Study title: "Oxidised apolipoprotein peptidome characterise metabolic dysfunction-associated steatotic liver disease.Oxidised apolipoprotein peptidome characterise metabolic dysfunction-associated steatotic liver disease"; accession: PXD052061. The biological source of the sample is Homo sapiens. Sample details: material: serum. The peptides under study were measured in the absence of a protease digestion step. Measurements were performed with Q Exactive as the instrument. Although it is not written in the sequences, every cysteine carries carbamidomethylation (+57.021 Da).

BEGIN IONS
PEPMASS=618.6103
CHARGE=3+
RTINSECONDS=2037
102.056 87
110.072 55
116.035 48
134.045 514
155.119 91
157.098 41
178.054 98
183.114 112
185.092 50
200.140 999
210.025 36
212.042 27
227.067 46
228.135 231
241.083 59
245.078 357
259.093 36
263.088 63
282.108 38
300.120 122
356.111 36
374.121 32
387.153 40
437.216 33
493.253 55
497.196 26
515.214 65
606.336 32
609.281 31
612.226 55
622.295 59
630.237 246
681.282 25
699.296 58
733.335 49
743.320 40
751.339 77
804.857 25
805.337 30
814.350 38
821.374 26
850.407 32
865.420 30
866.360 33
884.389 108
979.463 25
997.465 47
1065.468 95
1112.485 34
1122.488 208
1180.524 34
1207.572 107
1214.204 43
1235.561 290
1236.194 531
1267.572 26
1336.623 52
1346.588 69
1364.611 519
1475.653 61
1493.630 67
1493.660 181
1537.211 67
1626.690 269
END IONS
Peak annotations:
* 102.06 = imm E
* 110.07 = imm H
* 116.04 = y1-H2O
* 134.05 = y1
* 157.10 = internal-PS-CO
* 185.09 = internal-PS
* 200.14 = a2
* 228.14 = b2
* 241.08 = internal-EE-H2O
* 245.08 = y2-H2O
* 259.09 = internal-EE
* 263.09 = y2
* 282.11 = internal-PSD-H2O
* 300.12 = internal-PSD
* 374.12 = y3-H2O
* 387.15 = internal-PSDS
* 437.22 = internal-HGLE
* 515.21 = internal-PSDSQ
* 630.24 = internal-PSDSQD
* 681.28 = y6-H2O
* 699.30 = y6
* 805.34 = y15-NH3++
* 866.36 = y8-H2O
* 997.47 = y9
* 1112.49 = y10
* 1626.69 = y15
Match: NLPSDSQDLGQHGLEED (90%)
PTMs: none | Chemical formula: C75H116N22O33 | Mass error: +0.8 ppm | Matched intensity: 51% | Cleavages seen: 6 of 16 | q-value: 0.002 | Protein match: Serglycin (SRGN, P10124) | Protein positions: 139-155 | Organism: Homo sapiens | Precursor neutral mass: 1852.809 Da